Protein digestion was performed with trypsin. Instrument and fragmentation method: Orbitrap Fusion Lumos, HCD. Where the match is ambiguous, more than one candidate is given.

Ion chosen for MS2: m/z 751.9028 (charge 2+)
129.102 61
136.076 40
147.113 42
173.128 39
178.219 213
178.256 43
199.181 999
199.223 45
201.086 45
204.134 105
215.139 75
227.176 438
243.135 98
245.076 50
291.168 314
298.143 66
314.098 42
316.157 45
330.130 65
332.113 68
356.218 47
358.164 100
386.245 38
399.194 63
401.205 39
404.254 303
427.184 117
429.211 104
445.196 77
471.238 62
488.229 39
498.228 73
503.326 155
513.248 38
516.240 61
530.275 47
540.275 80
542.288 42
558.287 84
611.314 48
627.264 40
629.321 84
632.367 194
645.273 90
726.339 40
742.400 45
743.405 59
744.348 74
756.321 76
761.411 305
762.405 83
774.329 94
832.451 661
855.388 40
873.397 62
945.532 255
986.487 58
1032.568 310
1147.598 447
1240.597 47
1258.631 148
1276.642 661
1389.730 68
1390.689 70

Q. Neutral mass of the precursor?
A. 1501.791 Da, calculated as (m/z − 1.00728) × 2.

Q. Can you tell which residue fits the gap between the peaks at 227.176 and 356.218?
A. The gap amounts to 129.042; the matching residue is glutamate (E) at residue mass 129.043.

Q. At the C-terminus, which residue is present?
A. The residue is lysine (K).

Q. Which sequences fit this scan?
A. LLEDSLAEEVLSGK [firm, 99%]

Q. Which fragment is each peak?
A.
129.10 y1-H2O
147.11 y1
199.18 a2
204.13 y2
215.14 int. LE-CO
227.18 b2
243.14 int. LE
291.17 y3
314.10 int. EDS-H2O
330.13 int. AEE
332.11 int. EDS
356.22 b3
358.16 int. LED
386.25 y4-H2O
401.21 int. SLAE
404.25 y4
445.20 int. LEDS
471.24 b4
503.33 y5
540.28 b5-H2O
558.29 b5
632.37 y6
742.40 b7
743.41 y7-H2O
761.41 y7
832.45 y8
945.53 y9
1032.57 y10
1147.60 y11
1258.63 y12-H2O
1276.64 y12
1389.73 y13

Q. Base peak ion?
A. The peak at m/z 199.181 belongs to a2, i.e. the first 2 residues (LL), charge 1+, minus CO.

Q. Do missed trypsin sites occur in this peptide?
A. None.

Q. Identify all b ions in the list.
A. b2, b3, b4, b5 and b7.